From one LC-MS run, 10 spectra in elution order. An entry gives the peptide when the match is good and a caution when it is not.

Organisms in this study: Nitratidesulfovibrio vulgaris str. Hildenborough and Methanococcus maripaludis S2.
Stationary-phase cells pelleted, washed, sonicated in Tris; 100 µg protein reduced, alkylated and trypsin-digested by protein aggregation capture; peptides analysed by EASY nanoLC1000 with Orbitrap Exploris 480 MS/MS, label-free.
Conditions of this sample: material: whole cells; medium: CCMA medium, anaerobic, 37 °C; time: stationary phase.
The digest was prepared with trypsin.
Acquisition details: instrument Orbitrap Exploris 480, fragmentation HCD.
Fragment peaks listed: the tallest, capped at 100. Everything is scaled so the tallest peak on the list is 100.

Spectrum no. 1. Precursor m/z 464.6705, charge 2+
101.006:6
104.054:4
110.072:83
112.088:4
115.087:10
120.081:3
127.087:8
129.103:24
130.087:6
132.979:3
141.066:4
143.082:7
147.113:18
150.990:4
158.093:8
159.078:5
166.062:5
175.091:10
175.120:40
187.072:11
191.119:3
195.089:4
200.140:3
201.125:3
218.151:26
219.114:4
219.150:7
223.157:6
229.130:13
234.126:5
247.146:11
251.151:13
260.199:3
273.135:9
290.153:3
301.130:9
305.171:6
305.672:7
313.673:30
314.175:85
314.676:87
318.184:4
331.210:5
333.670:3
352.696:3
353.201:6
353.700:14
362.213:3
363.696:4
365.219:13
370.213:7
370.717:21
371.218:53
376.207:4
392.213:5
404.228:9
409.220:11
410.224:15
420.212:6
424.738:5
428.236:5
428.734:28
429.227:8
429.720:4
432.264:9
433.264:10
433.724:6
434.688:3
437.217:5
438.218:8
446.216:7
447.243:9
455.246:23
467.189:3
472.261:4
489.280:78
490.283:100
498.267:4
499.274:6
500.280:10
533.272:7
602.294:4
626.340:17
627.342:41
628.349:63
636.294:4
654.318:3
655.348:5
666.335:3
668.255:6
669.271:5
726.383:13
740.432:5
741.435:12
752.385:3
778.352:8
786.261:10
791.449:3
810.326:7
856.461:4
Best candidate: none found

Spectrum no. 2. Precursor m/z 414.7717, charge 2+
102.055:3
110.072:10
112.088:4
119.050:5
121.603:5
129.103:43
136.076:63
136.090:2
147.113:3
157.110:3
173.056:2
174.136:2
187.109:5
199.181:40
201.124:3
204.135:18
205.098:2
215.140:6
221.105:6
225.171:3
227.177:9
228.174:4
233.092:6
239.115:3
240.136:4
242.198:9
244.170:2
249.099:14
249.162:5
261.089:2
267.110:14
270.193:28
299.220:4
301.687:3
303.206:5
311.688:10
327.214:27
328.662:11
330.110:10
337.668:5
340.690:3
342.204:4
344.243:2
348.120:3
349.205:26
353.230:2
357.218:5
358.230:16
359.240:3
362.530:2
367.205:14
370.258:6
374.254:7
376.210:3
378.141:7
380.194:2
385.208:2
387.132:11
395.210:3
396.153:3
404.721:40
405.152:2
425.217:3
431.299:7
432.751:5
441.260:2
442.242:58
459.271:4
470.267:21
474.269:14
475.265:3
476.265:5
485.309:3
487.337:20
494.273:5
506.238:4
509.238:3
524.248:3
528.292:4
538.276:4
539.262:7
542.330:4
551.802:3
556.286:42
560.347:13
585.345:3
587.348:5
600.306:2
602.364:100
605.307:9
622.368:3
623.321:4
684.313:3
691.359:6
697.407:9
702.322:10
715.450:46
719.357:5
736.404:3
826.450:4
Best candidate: ILDIARK (0.50)
Peak assignments:
112.088  immonium R-NH3
129.103  y1-H2O
147.113  y1
199.181  a2
227.177  b2
244.170  y4++
301.687  y5++
342.204  b3
358.230  y6++
374.254  y3
487.337  y4
602.364  y5
715.450  y6
Another precursor seems to contribute: RLGDNYLEHEKVKG, charge 4, m/z 415.23; its peaks: y2 204.135, b2 270.193, y3 303.206, b3 327.214, y4 431.299, b4 442.242, b5 556.286, y5 560.347, y6 697.407, y7 826.450

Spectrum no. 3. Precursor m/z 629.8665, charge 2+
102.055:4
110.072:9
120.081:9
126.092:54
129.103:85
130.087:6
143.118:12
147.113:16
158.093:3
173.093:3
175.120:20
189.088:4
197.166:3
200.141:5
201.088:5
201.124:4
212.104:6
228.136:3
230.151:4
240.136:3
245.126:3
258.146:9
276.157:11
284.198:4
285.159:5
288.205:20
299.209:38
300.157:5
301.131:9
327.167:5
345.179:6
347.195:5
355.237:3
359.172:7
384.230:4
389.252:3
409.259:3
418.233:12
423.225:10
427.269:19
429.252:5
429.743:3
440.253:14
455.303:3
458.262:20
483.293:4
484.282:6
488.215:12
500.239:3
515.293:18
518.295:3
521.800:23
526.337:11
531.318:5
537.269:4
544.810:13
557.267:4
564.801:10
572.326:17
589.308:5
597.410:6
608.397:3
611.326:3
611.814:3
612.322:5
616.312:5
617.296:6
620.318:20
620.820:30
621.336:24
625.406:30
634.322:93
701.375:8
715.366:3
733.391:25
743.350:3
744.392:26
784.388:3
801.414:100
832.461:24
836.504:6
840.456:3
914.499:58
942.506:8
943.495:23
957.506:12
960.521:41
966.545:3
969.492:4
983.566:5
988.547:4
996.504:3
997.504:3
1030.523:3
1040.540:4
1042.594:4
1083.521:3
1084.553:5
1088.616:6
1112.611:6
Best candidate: K[Acetyl]KQVVPNFEK (0.99)
Peak assignments:
102.055  immonium E
120.081  immonium F
126.092  immonium K(ac)-NH3
129.103  y1-H2O
130.087  y1-NH3
143.118  a1
147.113  y1
258.146  y2-H2O
276.157  y2
299.209  b2
359.172  internal-PNF
409.259  b3-H2O
423.225  y3
427.269  b3
455.303  internal-KQVV
488.215  internal-PNFE
526.337  b4
537.269  y4
544.810  y9++
597.410  a5
616.312  y5-H2O
617.296  y5-NH3
625.406  b5
634.322  y5
733.391  y6
832.461  y7
836.504  b7
942.506  y8-H2O
943.495  y8-NH3
960.521  y8
966.545  b8-NH3
983.566  b8
1088.616  y9
1112.611  b9
Another precursor seems to contribute: EAAERWPGVSR, charge 2, m/z 629.32; its peaks: y1 175.120, b2 201.088, y5 515.293, b5 557.267, y6 701.375, b6 743.350, b10 1083.521

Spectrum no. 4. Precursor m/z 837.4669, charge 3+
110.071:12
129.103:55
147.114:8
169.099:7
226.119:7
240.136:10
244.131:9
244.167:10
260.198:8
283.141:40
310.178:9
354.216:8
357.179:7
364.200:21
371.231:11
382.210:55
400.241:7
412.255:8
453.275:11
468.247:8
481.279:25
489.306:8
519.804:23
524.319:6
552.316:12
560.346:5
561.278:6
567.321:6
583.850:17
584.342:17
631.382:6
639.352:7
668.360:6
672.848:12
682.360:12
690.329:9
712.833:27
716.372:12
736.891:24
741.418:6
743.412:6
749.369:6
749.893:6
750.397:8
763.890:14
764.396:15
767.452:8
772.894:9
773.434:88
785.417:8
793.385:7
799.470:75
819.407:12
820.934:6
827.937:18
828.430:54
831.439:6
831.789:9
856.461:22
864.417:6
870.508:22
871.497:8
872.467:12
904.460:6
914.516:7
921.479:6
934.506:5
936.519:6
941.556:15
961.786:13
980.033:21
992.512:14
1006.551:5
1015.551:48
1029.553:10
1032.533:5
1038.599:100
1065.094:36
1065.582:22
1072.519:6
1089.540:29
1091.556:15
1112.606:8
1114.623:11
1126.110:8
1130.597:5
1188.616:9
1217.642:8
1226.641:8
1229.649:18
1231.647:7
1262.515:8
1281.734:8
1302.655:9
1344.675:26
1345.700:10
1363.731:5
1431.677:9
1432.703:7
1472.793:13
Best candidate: none found
Several fragments fit a peptide of similar m/z: KLENVGQTIENHYK, charge 2, m/z 836.94; its peaks: y1 147.114, y2 310.178, b3 371.231, y4 561.278, b5 584.342, y9 1089.540, b11 1226.641, y12 1431.677

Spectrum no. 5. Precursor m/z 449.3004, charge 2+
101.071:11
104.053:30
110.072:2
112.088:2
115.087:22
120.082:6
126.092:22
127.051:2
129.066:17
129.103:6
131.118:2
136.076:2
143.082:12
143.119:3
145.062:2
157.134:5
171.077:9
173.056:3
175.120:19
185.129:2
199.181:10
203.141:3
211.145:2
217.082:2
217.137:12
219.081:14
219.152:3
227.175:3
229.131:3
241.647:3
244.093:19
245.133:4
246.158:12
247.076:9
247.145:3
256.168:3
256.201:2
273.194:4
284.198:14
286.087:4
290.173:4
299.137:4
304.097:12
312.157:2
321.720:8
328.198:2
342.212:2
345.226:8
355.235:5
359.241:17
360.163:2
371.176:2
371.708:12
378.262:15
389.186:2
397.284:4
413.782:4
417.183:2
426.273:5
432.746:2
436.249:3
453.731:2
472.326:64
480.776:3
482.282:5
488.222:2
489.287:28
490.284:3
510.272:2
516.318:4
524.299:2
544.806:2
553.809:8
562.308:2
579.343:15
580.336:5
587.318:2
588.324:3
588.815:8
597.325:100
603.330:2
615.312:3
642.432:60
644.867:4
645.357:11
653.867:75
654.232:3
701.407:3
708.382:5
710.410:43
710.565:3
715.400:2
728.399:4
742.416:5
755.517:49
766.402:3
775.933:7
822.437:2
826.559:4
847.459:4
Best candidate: AALK[Acetyl]LLAR (0.99)
Peak assignments:
112.088  immonium R-NH3
115.087  a2
126.092  immonium K(ac)-NH3
143.082  b2
143.119  immonium K(ac)
175.120  y1
229.131  y2-NH3
246.158  y2
256.168  b3
321.720  y5++
342.212  y3-NH3
355.235  internal-ALK[Acetyl]
359.241  y3
378.262  y6++
397.284  internal-LK[Acetyl]L
413.782  y7++
426.273  b4
472.326  y4
642.432  y5
755.517  y6
826.559  y7
Another precursor seems to contribute: AGDMLISEIREPHGLR, charge 4, m/z 449.24; its peaks: b2 129.066, b3 244.093, y3 345.226, y4 482.282, b5 488.222, y5 579.343, y6 708.382

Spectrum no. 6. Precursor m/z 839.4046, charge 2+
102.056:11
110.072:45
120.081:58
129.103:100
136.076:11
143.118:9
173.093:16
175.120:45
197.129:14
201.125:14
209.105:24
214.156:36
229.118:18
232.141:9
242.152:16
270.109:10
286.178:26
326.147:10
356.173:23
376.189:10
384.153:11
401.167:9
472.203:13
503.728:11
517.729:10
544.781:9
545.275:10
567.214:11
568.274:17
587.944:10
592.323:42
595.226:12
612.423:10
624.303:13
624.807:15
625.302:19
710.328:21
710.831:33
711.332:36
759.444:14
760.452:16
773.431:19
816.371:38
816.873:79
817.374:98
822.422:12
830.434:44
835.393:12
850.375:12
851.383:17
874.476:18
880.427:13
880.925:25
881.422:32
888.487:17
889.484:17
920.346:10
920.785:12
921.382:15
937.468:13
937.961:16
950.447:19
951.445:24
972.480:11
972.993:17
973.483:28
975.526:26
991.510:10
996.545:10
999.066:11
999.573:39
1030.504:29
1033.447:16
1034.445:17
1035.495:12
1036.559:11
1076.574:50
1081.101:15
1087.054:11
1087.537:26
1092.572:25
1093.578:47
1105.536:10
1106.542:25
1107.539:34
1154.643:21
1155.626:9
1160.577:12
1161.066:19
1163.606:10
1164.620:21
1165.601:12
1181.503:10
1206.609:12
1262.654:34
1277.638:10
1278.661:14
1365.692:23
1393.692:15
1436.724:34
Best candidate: not identified

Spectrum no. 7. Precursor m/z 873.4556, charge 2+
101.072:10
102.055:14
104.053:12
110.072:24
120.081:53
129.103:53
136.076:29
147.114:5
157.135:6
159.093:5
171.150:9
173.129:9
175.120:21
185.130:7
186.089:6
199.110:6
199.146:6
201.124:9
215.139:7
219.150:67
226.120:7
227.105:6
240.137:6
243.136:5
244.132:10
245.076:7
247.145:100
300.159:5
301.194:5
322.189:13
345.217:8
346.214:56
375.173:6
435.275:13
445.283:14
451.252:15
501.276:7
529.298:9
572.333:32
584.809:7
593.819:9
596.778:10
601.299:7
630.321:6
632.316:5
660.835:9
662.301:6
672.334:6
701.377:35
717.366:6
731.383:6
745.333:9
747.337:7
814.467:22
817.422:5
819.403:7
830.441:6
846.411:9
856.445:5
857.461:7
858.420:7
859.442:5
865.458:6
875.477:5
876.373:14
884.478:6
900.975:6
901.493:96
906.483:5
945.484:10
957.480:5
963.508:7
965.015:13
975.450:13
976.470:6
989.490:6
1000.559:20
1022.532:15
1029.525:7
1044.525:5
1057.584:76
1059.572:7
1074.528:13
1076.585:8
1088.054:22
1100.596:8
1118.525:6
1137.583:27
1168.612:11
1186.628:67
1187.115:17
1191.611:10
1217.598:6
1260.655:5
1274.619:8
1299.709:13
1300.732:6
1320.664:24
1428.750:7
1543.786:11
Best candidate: unassigned
Several fragments fit a peptide of similar m/z: VFVVMDKSGIDEIEGVSIEHLFR, charge 3, m/z 873.79; its peaks: y1 175.120, b2 247.145, y2 322.189, b3 346.214, b4 445.283, y4 572.333, y5 701.377, y7 901.493, y8 1000.559, y9 1057.584, b10 1076.585, y10 1186.628, b11 1191.611, y11 1299.709, y12 1428.750

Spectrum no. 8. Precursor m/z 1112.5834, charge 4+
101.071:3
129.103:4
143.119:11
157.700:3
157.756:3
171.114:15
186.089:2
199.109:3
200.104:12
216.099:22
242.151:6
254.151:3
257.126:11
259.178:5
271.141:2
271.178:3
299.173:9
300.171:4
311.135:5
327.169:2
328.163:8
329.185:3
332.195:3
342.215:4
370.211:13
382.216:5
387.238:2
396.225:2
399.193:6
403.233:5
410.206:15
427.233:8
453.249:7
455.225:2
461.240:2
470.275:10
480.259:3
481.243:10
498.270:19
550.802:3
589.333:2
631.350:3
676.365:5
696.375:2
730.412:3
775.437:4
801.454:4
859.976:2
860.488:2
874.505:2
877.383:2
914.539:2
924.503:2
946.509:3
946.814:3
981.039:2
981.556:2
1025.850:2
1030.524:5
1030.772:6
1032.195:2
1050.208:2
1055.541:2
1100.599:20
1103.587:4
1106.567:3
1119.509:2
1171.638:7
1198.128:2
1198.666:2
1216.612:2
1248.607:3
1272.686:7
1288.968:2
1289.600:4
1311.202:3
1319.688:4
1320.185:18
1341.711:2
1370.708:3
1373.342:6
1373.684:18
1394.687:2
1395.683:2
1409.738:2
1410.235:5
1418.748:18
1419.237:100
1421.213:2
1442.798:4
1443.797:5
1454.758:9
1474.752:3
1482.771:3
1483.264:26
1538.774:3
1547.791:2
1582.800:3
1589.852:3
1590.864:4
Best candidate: no peptide assigned

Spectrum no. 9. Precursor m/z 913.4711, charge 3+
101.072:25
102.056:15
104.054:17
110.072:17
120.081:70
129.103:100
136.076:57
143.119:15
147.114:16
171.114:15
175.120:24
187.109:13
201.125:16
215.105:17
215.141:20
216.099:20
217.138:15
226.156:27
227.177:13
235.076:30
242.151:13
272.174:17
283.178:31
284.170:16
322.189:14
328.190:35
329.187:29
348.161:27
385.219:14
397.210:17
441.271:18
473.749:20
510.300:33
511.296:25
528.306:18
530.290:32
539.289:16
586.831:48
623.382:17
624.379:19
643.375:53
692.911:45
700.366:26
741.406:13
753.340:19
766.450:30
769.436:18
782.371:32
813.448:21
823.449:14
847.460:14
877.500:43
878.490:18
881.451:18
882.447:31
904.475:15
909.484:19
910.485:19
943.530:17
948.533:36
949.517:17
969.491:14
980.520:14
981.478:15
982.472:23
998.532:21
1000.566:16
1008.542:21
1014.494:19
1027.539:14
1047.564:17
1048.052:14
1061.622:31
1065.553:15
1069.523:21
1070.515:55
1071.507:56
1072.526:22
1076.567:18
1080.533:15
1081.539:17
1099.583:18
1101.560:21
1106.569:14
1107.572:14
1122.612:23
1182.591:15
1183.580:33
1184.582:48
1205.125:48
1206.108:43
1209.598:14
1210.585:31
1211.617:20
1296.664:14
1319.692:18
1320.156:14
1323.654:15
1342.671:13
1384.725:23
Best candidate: no confident match

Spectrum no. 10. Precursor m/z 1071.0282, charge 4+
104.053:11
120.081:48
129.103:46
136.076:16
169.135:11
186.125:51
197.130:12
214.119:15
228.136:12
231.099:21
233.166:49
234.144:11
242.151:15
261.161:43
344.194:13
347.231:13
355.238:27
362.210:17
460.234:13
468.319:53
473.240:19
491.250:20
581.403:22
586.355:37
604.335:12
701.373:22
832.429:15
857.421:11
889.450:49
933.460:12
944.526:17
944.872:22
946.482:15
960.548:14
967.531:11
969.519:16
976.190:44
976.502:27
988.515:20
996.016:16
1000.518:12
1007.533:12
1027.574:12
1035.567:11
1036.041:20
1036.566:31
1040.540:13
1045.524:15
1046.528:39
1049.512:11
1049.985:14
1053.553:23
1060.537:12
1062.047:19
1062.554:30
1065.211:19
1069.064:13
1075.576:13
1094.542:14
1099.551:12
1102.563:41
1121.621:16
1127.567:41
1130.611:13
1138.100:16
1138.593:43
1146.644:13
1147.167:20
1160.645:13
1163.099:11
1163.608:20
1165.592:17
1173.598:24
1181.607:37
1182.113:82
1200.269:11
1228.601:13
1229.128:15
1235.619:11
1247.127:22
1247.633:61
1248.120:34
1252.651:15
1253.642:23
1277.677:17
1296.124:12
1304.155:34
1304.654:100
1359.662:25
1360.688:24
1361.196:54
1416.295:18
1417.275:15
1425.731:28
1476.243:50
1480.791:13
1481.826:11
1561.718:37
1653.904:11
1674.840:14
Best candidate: ELKLFPNNDSMFFELMAGGADAVIFDMPVVKEFAMTAGK (0.60)
Peak assignments:
104.053  immonium M
120.081  immonium F
129.103  y1-H2O
186.125  y2-H2O
234.144  b4-NH3++
1053.553  b9-H2O
1062.047  y20-NH3++
1062.554  y20-NH3++ iso1
1127.567  y22++
1163.099  y23++
1163.608  y11-NH3
1228.601  y24++
1277.677  y12
Another precursor seems to contribute: AAVILISDGEANVGMDPVTAAK, charge 2, m/z 1071.56; its peaks: b3 242.151, b5 468.319, b6 581.403, y6 586.355, y8 832.429, y9 889.450, b10 969.519, y10 988.515, y11 1102.563, y12 1173.598, y14 1359.662, y16 1561.718